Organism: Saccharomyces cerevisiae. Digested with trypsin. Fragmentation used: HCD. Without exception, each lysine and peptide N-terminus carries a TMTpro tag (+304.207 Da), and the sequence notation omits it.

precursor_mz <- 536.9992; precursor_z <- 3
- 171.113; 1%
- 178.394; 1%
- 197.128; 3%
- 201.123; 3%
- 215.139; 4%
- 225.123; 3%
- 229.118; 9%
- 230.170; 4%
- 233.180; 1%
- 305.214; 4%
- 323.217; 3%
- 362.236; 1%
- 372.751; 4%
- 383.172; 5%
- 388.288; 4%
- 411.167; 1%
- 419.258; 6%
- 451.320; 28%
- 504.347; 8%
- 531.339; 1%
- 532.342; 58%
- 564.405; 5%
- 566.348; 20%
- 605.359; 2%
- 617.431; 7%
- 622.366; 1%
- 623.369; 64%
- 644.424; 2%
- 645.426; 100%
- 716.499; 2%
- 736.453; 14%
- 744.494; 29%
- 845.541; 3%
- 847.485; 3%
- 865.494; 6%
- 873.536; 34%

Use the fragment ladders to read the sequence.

Precursor m/z 536.9992 at 3+ works out to 1607.976 Da neutral mass.

y series | from C-terminus | start H2O + H+ (19.018):
y1 451.320: +432.302 = K(+304.21)
y2 566.348: +115.028 = D
y3 623.369: +57.021 = G
y4 736.453: +113.084 = L/I
y5 865.494: +129.041 = E
Intact peptide (MH+) less the final y ion: 743.49 = a gap, not read here

Start at 1.007 (a proton) and follow the b series from the N-terminus:
b1 362.236: +361.229 = G with the terminal +304.21
b2 419.258: +57.022 = G
b3 532.342: +113.084 = L/I
b4 645.426: +113.084 = L/I
b5 744.494: +99.068 = V
b6 873.536: +129.042 = E

The spectrum matches GGLIVELGDK, whose calculated mass is 1607.974 Da. The mass differences alone cannot distinguish L from I.

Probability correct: 99%
Fragment ions:
171.113 internal GL
201.123 internal VE-28
229.118 internal VE
305.214 intact tag
362.236 b1
419.258 b2
451.320 y1
504.347 a3
532.342 b3
566.348 y2
605.359 y3-18
617.431 a4
623.369 y3
645.426 b4
716.499 a5
736.453 y4
744.494 b5
845.541 a6
847.485 y5-18
865.494 y5
873.536 b6